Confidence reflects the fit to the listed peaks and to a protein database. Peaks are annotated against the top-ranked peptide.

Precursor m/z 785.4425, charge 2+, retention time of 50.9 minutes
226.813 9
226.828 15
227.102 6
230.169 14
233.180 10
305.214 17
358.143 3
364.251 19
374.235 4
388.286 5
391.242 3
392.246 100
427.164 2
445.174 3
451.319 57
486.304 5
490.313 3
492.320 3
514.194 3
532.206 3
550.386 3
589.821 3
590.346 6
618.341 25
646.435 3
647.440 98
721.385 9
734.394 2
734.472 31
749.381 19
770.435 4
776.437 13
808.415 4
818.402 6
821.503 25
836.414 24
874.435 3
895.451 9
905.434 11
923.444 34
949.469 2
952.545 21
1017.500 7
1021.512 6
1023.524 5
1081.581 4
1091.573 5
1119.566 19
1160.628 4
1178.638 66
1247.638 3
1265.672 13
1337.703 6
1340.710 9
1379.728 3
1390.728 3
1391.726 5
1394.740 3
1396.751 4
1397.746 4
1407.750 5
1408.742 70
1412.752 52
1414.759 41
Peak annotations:
451.319  y1 +K[+304.2071]
550.386  y2 +V
647.440  y3 +P
734.472  y4 +S
821.503  y5 +S
952.545  y6 +M
1081.581  y7 +E
1178.638  y8 +P
589.821  y8 2+
392.246  b1 +[+304.2071]-S
618.341  b3 +PE
749.381  b4 +M
836.414  b5 +S
923.444  b6 +S
1119.566  b8 +PV
1160.628  y8-H2O
818.402  b5-H2O
905.434  b6-H2O
364.251  a1
590.346  a3
721.385  a4
808.415  a5
895.451  a6
1091.573  a8
776.437  p-H2O 2+
227.102  internal PE
358.143  internal PEM
445.174  internal PEMS
532.206  internal PEMSS
305.214  whole tag
Peptide matches:
- [+304.2071]-SPEMSSPVK[+304.2071] [confident]
Modifications: a TMTpro tag on the N-terminus and a TMTpro tag on K9; Elemental formula: C56[13C]14H118N12[15N]4O21S; Calculated mass: 1568.8729 Da; Matched intensity: 66%; Backbone bonds with an ion: 8 of 8; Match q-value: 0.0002; Source protein: PA14 domain-containing protein (Bd3184, Q6MIH4); Neutral mass: 1568.870 Da; Stretches of unproven order: none

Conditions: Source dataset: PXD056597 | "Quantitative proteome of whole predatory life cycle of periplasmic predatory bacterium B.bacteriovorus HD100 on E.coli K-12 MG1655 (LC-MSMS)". The sample was sourced from Bdellovibrio bacteriovorus HD100. Conditions of this sample: strain: HD100 and K-12 MG1655; material: cell pellet; genotype: wild type; medium: Ca/HEPES buffer. Enzymatic digestion was performed using trypsin. Which instrument? Orbitrap Fusion Lumos.